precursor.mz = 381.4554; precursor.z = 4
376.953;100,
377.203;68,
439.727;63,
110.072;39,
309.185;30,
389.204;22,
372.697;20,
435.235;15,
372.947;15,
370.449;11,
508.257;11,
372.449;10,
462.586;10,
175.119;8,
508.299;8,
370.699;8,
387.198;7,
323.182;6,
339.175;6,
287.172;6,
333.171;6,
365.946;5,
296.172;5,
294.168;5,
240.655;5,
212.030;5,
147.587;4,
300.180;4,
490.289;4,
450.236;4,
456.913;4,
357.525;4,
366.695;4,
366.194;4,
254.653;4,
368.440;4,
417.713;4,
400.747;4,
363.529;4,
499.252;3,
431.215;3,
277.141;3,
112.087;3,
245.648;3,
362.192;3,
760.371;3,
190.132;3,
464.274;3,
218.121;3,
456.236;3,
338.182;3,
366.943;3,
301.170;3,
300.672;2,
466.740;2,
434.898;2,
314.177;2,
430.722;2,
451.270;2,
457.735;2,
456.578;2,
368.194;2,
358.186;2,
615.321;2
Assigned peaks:
175.119 y1 +R
338.182 y2 +Y
435.235 y3 +P
218.121 y3^2
296.172 y4^2 +R
389.204 y6^2 +GE
439.727 y7^2 +T
508.257 y8^2 +H
339.175 y8^3
615.321 y10^2 +LT
462.586 y11^3 +R
294.168 b2 +HR
147.587 b2^2
508.299 b4 +LT
254.653 b4^2
323.182 b5^2 +H
466.740 b8^2 +TGE
363.529 b9^3 +R
450.236 b11^3 +PY
760.371 y6-NH3
430.722 y7-H2O^2
431.215 y7-NH3^2
499.252 y8-H2O^2
277.141 b2-NH3
490.289 b4-H2O
245.648 b4-H2O^2
314.177 b5-H2O^2
457.735 b8-H2O^2
376.953 precursor-H2O^4
377.203 precursor-NH3^4
110.072 imm. H
112.087 imm. R-NH3
ID: HRLTHTGERPYR (99%)
Mods: none
Chemical formula: C65H103N25O18
Theoretical neutral mass: 1521.7913 Da
Precursor error: +0.8 ppm
Explained intensity: 69%
Observed mass: 1521.792 Da

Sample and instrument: Sample organism: Homo sapiens. Conditions of this sample: strain: U2OS; material: cells; method: Q Exactive HF; fraction: F6. The protease used was trypsin. Spectra were acquired by HCD fragmentation.